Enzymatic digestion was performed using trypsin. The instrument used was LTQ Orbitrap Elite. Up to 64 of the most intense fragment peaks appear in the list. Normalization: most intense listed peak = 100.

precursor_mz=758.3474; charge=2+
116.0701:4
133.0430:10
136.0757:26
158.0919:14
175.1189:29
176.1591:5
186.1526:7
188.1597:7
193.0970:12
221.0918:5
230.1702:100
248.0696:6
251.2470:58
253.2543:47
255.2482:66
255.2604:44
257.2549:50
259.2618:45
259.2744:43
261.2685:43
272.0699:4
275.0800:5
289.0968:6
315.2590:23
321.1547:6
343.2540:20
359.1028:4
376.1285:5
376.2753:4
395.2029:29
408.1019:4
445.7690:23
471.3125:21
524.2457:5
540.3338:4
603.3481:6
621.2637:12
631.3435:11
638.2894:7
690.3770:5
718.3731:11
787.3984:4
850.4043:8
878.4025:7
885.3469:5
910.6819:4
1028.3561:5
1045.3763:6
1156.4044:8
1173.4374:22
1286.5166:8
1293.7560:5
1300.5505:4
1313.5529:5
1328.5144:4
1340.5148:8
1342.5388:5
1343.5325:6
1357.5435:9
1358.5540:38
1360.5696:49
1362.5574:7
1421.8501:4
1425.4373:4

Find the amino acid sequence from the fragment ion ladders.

The uncharged mass of the precursor at m/z 758.3474 (2+) is 1514.680 Da.

For the y series, read from the C-terminus and start from water plus a proton (19.018):
y1 175.1189: +156.1011 = R
y3 395.2029: +220.0840 = perhaps G + Y (order unknown)
y4 524.2457: +129.0428 = E
y5 638.2894: +114.0437 = N
y7 885.3469: +247.0575 = perhaps C(+57.02) + S (order unknown)
y8 1045.3763: +160.0294 = C(+57.02)
y9 1173.4374: +128.0611 = Q
Intact peptide (MH+) less the final y ion: 342.25 = L/I with the terminal +229.16

b series, N-terminal end first, starting from the mass of a proton (1.007):
b1 343.2540: +342.2467 = L/I with the terminal +229.16
b2 471.3125: +128.0585 = Q
b3 631.3435: +160.0310 = C(+57.02)
b4 718.3731: +87.0296 = S
b5 878.4025: +160.0294 = C(+57.02)

Together the steps give (+229.16)-LQC(+57.02)SC(+57.02)NE[220.0840 Da]R, with each open stretch written as its mass. Any L could be I.

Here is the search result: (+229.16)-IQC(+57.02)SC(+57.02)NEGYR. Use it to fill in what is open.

220.0840: GY, 220.085 by calculation
Whole peptide: calculated 1514.681 Da, measured 1514.680.

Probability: 0.99
Fragment matches:
mz,ion
230.1702,whole tag
175.1189,y1+
395.2029,y3+
136.0757,Imm-Y
315.2590,a1+
1173.4374,y9+
471.3125,b2+
343.2540,b1+
158.0919,y1-NH3+
621.2637,y5-NH3+
631.3435,b3+
718.3731,b4+
133.0430,Imm-C(cam)
1156.4044,y9-NH3+
850.4043,a5+
638.2894,y5+
878.4025,b5+
321.1547,y2-NH3+
603.3481,a3+
1045.3763,y8+
524.2457,y4+
690.3770,a4+
885.3469,y7+
1028.3561,y8-NH3+
376.1285,int QC(+57.02)S
408.1019,int C(+57.02)SC(+57.02)